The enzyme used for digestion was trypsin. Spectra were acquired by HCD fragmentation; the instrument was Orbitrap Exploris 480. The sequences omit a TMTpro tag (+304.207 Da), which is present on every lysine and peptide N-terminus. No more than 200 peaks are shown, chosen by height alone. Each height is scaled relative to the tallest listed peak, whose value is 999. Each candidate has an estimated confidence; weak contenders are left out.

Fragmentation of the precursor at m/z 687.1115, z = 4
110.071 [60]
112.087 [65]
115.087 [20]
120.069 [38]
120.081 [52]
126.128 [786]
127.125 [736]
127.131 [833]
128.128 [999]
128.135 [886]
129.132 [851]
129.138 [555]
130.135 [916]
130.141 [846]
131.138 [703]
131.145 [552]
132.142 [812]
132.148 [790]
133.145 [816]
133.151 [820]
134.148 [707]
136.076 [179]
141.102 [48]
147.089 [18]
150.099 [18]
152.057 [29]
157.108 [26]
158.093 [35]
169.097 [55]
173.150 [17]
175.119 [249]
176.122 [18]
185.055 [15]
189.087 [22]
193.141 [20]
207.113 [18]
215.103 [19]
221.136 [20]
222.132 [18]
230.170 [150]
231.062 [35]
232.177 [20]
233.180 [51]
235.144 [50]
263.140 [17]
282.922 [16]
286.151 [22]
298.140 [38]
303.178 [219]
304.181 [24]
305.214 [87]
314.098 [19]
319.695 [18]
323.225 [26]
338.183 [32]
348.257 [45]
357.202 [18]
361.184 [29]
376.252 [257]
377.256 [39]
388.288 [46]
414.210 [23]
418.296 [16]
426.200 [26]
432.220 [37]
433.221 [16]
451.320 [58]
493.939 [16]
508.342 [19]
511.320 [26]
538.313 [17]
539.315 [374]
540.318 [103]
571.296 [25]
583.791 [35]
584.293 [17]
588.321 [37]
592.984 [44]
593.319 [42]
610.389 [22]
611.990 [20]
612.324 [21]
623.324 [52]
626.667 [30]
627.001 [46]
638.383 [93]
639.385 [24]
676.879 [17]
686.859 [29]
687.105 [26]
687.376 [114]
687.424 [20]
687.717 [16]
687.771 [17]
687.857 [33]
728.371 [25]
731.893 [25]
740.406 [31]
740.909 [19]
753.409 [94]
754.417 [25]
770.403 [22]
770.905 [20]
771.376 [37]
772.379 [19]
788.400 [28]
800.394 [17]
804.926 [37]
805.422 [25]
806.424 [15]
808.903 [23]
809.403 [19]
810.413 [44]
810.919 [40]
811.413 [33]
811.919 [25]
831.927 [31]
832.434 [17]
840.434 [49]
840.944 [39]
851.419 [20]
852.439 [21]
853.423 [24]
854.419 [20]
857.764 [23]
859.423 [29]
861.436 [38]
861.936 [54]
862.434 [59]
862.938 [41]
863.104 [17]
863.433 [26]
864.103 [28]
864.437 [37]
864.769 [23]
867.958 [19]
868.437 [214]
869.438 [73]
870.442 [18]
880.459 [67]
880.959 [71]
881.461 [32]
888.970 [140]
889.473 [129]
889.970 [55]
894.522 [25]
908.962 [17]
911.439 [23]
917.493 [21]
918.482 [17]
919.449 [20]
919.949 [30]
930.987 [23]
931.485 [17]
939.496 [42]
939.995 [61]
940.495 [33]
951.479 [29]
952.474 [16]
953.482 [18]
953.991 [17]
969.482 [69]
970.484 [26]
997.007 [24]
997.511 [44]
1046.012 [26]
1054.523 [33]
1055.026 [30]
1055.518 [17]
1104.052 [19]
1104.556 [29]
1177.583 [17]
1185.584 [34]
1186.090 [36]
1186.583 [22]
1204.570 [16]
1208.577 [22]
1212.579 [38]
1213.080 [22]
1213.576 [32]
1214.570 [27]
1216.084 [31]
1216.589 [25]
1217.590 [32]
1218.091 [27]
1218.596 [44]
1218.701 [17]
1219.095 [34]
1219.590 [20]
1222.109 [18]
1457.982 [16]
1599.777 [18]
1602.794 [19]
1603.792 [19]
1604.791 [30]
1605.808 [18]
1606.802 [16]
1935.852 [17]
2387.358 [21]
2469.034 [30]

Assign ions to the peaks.
112.087	R-NH3 immonium
126.128	tag reporter
127.125	tag reporter
127.131	tag reporter
128.128	tag reporter
128.135	tag reporter
129.132	tag reporter
129.138	tag reporter
130.135	tag reporter
130.141	tag reporter
131.138	tag reporter
131.145	tag reporter
132.142	tag reporter
132.148	tag reporter
133.145	tag reporter
133.151	tag reporter
134.148	tag reporter
136.076	Y immonium
141.102	internal-PA-CO
157.108	y1-H2O
158.093	y1-NH3
169.097	internal-PA
175.119	y1
176.122	y1 13C
215.103	internal-VD
231.062	internal-DD
235.144	internal-YV-CO
263.140	internal-YV
286.151	y2-NH3
298.140	internal-PAE
303.178	y2
304.181	y2 13C
305.214	tag ion
348.257	a1
376.252	b1
377.256	b1 13C
414.210	y3-H2O
426.200	internal-PAEQ
432.220	y3
433.221	y3 13C
493.939	y9+++
511.320	a2
539.315	b2
540.318	b2 13C
571.296	y4-NH3
588.321	y4
592.984	y12+++
593.319	y12+++ 13C
610.389	a3
626.667	y13+++
627.001	y13+++ 13C
638.383	b3
639.385	b3 13C
687.105	parent++++
731.893	y9-NH3++
740.406	y9++
740.909	y9++ 13C
753.409	b4
754.417	b4 13C
771.376	y6-NH3
772.379	y6-NH3 13C
788.400	y6
804.926	y10++
805.422	y10++ 13C
831.927	y11-NH3++
832.434	y11-NH3++ 13C
857.764	b17+++
868.437	b5
869.438	b5 13C
870.442	b5 13C2
880.459	y12-NH3++
880.959	y12-NH3++ 13C
881.461	y12-NH3++ 13C2
888.970	y12++
889.473	y12++ 13C
889.970	y12++ 13C2
930.987	y13-NH3++
931.485	y13-NH3++ 13C
939.496	y13++
939.995	y13++ 13C
940.495	y13++ 13C2
951.479	b6-H2O
952.474	b6-H2O 13C
953.482	b6-H2O 13C2
969.482	b6
970.484	b6 13C
997.007	y14++
997.511	y14++ 13C
1046.012	y15-NH3++
1054.523	y15++
1055.026	y15++ 13C
1055.518	y15++ 13C2
1104.052	y16++
1104.556	y16++ 13C
1185.584	y17++
1186.090	y17++ 13C
1186.583	y17++ 13C2

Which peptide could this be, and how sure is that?
1. AYVDDTPAEQMKAEREQR (0.99)

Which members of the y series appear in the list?
y1, y2, y3, y4, y6, y9, y10, y12, y13, y14, y15, y16 and y17.

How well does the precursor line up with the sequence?
The mass error is +4.4 ppm, as the calculated m/z is 687.1085.

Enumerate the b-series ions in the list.
b1, b2, b3, b4, b5, b6 and b17.